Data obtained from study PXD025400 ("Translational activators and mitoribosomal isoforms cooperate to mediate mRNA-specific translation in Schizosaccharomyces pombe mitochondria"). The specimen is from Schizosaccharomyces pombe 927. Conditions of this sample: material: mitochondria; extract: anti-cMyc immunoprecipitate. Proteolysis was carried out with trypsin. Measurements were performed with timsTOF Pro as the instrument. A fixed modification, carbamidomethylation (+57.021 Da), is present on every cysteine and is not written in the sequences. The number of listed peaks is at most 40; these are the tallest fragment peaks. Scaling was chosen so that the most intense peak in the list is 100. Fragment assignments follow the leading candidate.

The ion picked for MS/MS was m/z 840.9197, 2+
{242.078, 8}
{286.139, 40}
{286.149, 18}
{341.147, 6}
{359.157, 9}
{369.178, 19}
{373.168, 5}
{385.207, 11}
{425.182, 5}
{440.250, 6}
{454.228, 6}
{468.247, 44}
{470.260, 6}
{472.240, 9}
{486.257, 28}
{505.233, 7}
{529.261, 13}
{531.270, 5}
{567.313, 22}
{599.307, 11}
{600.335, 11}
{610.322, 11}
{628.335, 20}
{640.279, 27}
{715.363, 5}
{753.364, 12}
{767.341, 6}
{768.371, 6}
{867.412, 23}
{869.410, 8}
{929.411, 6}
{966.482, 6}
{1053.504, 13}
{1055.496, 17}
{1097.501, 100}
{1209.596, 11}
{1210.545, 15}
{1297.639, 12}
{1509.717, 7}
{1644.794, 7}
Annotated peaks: {"b3": 286.139, "int. DVSG": 359.157, "b4": 385.207, "y3": 425.182, "b5-H2O": 454.228, "b5": 472.240, "b6": 529.261, "a7": 600.335, "b7-H2O": 610.322, "b7": 628.335, "y5": 640.279, "b8": 715.363, "y6": 753.364, "y7": 867.412, "y8": 966.482, "y9": 1053.504, "y11": 1209.596}
Putative peptide: GIDVSGVSVNLSQM[+15.9949]MK - 50%; GIDVSGVSVNLSQMM[+15.9949]K - 45%
These differ only in where the modification sits.
Protein match: Dihydrolipoyl dehydrogenase, mitochondrial (dld1, O00087)
Position in protein: 113-128
Taxon: Schizosaccharomyces pombe